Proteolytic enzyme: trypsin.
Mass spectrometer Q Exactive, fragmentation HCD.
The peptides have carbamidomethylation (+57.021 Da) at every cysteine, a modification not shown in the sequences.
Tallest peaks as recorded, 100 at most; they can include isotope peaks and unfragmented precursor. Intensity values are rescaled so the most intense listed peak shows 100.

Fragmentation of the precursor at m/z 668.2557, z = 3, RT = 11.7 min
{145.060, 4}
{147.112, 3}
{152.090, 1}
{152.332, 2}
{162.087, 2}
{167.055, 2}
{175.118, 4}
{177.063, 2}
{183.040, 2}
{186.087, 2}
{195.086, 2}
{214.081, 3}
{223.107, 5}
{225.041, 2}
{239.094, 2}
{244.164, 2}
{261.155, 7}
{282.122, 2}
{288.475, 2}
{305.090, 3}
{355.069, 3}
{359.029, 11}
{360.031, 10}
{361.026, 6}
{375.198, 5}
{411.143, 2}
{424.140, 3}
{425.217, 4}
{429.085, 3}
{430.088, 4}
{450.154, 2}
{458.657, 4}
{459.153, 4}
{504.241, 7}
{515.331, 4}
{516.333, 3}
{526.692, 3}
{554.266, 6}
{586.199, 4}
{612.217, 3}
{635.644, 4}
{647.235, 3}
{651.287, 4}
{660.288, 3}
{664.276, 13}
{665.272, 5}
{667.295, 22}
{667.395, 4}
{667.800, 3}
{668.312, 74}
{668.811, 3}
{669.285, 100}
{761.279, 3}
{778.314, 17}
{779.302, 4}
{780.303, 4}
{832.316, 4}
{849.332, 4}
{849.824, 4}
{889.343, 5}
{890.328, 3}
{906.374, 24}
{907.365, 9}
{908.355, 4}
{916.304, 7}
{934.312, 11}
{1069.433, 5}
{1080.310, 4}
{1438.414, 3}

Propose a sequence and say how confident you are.
SGCSGHCTSYGANCENGGK (prob. 99%)

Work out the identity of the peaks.
| m/z | ion |
|---|---|
| 906.374 | y9 |
| 778.314 | y7 |
| 664.276 | y6 |
| 934.312 | b9 |
| 504.241 | y5 |
| 261.155 | y3 |
| 916.304 | b9-H2O |
| 375.198 | y4 |
| 1069.433 | y10 |
| 889.343 | y9-NH3 |
| 458.657 | b9-H2O^2+ |
| 586.199 | b6 |
| 145.060 | b2 |
| 832.316 | y8-NH3 |
| 147.112 | y1 |
| 761.279 | y7-NH3 |
| 305.090 | b3 |
| 424.140 | b8^2+ |
| 186.087 | int. AN |
| 195.086 | int. GH |

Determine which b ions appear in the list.
b2, b3, b6, b8 and b9.

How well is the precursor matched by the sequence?
The mass error is +4.4 ppm, as the calculated m/z is 668.2527.

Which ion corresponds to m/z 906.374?
m/z 906.374 corresponds to y9, i.e. the last 9 residues (GANCENGGK), charge 1+.

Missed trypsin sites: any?
None were missed.